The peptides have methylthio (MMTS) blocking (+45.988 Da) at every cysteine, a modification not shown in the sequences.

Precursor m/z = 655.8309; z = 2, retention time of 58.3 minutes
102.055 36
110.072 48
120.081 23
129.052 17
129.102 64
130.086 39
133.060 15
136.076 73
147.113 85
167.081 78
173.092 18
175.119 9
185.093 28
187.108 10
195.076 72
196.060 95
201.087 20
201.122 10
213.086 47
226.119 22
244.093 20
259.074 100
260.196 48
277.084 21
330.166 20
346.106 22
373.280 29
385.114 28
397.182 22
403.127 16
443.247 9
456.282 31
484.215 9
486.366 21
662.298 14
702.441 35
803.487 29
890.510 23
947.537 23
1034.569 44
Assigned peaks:
y1: 147.11
y2: 260.20
y3: 373.28
y4: 486.37
y6: 702.44
y7: 803.49
y8: 890.51
y9: 947.54
y10: 1034.57
b2: 277.08
y1-18: 129.10
y1-17: 130.09
b2-64: 213.09
b2-18: 259.07
b3-18: 346.11
b4-18: 403.13
a1: 102.06
internal SEL: 330.17
internal SELL: 443.25
First choice: EM(ox)SGSTSELLIK [99%]
Theoretical neutral mass: 1309.6435 Da | Mass error: +2.8 ppm | Bonds covered: 9 of 11 | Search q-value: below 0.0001 | Precursor neutral mass: 1309.647 Da

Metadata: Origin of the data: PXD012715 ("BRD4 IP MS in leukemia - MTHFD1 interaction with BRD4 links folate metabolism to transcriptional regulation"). The biological material was derived from Homo sapiens. Sample conditions: material: nuclear extract of leukemia cells; extract: BRD4 immunopurification, on-bead digest. Protease used: trypsin. The spectra come from Q Exactive, and fragmentation was by HCD.